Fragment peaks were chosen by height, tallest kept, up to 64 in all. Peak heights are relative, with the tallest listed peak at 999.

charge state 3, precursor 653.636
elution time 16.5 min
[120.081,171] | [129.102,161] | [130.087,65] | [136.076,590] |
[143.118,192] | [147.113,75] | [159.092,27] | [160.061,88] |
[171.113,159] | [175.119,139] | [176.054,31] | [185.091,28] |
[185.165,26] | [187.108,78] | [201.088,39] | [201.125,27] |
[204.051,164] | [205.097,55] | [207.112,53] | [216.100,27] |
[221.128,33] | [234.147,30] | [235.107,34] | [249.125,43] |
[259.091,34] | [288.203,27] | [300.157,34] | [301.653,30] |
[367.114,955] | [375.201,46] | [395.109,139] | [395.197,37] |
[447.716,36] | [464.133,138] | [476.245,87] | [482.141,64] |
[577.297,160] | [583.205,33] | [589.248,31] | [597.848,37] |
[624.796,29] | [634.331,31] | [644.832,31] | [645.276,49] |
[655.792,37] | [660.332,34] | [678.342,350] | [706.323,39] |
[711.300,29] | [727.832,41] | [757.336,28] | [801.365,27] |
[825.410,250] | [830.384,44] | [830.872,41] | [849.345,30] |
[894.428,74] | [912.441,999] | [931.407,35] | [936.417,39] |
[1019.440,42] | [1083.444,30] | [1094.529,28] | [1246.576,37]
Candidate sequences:
  VAEFTTNLM[+15.9949]EEEEK[+58.0055]SK: 0.70
  something unlisted: 0.30
Fragment ions: 120.081 -> F immonium; 129.102 -> y1-H2O; 130.087 -> y1-NH3; 143.118 -> a2; 147.113 -> y1; 171.113 -> b2; 234.147 -> y2; 300.157 -> b3; 655.792 -> y10^2+; 660.332 -> y5-H2O; 678.342 -> y5; 706.323 -> y11^2+; 830.384 -> y13^2+; 936.417 -> y7; 1083.444 -> y8; 1246.576 -> y10-CH4SO

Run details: The sample was obtained from Mus musculus. Experimental condition: material: bone marrow-derived macrophages; genotype: wild type; treatment: LPS plus ATP; dose: LPS 500 ng/mL, ATP 5 mM; extract: anti-ASC immunoprecipitation. Proteolytic enzyme: trypsin. Instrument: Q Exactive HF (fragmentation by HCD).